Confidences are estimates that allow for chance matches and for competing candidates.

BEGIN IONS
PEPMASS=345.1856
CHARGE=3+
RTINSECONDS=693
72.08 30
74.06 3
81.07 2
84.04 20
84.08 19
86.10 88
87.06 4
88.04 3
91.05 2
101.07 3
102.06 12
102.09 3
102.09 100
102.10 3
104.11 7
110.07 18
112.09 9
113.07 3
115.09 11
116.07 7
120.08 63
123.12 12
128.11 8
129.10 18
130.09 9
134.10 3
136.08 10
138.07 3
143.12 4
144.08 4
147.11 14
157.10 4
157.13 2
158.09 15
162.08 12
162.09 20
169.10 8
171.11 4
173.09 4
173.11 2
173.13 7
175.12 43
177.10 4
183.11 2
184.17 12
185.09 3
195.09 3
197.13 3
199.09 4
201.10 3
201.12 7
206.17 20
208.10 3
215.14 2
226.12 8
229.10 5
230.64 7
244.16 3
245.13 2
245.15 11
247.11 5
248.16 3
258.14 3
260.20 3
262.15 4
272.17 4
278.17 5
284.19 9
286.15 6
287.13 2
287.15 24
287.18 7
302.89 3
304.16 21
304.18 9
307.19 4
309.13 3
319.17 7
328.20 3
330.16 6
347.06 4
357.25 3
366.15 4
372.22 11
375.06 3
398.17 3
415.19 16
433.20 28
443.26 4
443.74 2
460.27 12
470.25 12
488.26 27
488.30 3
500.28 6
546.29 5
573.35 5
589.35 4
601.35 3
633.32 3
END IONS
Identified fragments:
* 84.04 = imm(E-H2O)
* 86.10 = imm(L/I)
* 102.06 = imm(E)
* 112.09 = imm(R-NH3)
* 120.08 = imm(F)
* 144.08 = b2-NH3^2
* 158.09 = y1-NH3
* 175.12 = y1
* 208.10 = y3-H2O^2
* 286.15 = y2-H2O
* 287.13 = y2-NH3
* 287.15 = b2-NH3
* 304.16 = y2
* 304.18 = b2
* 330.16 = internal-SLE
* 415.19 = y3-H2O
* 433.20 = y3
* 443.74 = y7^2
* 460.27 = a4
* 470.25 = b4-H2O
* 488.26 = b4
* 546.29 = y4
* 573.35 = a5
* 601.35 = b5
* 633.32 = y5
Assignment: FRPSLEER
Probability correct: 99%
Monoisotopic mass: 1032.5352 Da; Precursor error: -0.3 ppm; Share of listed intensity explained: 43%; Backbone bonds with an ion: 7 of 7; Neutral mass: 1032.535 Da; Residues whose order the peaks leave open: none

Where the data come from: Species of origin: Mus musculus. Sample details: treatment: IgG control pull-down. Peptides were produced with trypsin as the protease. Note that the data were acquired on Q Exactive with HCD fragmentation.